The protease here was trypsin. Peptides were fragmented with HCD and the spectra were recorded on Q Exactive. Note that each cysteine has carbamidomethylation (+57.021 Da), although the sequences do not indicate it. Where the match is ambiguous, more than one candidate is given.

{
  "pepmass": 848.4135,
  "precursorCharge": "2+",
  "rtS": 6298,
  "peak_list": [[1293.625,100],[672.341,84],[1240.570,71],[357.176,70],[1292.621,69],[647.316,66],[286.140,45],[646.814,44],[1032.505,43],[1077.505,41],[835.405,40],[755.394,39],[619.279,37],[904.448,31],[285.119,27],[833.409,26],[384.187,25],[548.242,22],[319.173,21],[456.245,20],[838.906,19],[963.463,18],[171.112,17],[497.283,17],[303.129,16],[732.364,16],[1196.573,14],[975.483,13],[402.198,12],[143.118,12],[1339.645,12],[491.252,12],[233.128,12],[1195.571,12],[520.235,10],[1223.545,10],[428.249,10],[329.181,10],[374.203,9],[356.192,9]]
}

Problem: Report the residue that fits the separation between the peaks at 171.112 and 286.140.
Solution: The observed gap, 115.028, agrees with the residue mass of aspartate (D), 115.027.

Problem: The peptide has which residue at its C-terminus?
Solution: R = arginine.

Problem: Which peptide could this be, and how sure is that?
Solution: AVDAVYNQYPNGATGR
Est. probability: 90%

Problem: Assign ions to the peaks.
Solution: 143.12 [a2]; 171.11 [b2]; 286.14 [b3]; 329.18 [a4]; 357.18 [b4]; 428.25 [a5]; 456.25 [b5]; 672.34 [y7]; 835.41 [y8]; 963.46 [y9]; 1077.51 [y10]; 1223.55 [y11-NH3]; 1240.57 [y11]; 1339.65 [y12]

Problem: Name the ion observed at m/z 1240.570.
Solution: m/z 1240.570 is labelled y11, which refers to the last 11 residues (YNQYPNGATGR), charge 1+.